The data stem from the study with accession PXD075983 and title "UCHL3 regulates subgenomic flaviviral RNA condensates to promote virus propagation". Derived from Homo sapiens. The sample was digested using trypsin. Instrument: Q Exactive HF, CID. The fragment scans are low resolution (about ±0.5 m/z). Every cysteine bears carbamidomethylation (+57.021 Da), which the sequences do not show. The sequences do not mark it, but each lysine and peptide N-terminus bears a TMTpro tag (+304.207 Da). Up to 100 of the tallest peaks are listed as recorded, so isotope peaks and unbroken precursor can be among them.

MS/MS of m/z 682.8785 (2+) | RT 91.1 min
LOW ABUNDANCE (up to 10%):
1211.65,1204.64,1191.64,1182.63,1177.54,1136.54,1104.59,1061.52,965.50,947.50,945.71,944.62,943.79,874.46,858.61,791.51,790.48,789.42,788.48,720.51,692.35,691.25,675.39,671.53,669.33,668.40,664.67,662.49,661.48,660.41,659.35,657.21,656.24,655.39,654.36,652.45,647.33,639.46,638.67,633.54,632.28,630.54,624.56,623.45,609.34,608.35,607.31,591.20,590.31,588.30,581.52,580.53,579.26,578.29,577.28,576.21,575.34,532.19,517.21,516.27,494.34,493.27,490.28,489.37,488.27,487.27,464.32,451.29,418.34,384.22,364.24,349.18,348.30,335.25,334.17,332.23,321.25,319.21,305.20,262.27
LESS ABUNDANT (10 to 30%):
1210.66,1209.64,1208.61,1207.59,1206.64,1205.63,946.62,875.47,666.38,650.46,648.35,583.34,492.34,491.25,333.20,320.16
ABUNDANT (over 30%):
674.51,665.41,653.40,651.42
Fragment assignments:
ion	m/z
y4	488.27
y5	575.34
y8	874.46
b1	491.25
b4	790.48
b7	1061.52
y3-NH3	384.22
b6-H2O	946.62
b6-H2O+i	947.50
Call: WSIVSSPER (confidence 90%)
PTMs: only the fixed ones; Monoisotopic mass: 1363.7421 Da; Error: +0.3 ppm; Intensity explained: 7%; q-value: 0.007; Source protein: Tyrosine-protein phosphatase non-receptor type 13 (PTPN13, Q12923); Organism: Homo sapiens; Observed mass: 1363.742 Da; Stretches of unproven order: S2-V4, S6-P7, E8-R9